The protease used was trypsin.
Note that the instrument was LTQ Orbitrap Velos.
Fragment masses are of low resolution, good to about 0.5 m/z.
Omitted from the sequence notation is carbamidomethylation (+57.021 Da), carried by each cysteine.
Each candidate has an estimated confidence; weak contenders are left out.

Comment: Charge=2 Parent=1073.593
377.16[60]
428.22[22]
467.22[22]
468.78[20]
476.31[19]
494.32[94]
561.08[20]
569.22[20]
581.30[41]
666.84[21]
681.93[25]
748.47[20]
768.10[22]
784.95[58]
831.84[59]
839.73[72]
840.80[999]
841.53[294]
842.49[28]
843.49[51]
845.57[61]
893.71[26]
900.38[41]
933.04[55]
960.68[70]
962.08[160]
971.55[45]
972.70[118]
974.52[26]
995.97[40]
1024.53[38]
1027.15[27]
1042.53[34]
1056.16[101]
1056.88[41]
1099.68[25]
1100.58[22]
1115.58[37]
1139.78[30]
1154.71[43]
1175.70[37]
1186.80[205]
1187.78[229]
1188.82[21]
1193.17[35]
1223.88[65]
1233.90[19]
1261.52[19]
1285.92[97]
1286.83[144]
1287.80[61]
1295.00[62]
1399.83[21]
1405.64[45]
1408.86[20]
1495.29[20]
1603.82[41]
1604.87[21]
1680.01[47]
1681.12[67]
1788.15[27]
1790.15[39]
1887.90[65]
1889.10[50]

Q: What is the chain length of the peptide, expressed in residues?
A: 22 residues long.

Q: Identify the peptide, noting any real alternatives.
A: (pyro)-QLGGQPPSIVSGAADEILAVLK [secure]

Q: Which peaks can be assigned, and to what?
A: b5 (467.22) | b8 (748.47) | y17^2 (840.80) | b9-H2O (843.49) | b10 (960.68) | y9 (971.55) | y11 (1099.68) | y11 isotope (1100.58) | b13 (1175.70) | y12 (1186.80) | y13 (1285.92) | b17 (1603.82) | b17 isotope (1604.87) | y17 (1680.01) | b19 (1788.15) | y18-H2O (1790.15)

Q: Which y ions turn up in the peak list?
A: y9, y11, y12, y13 and y17.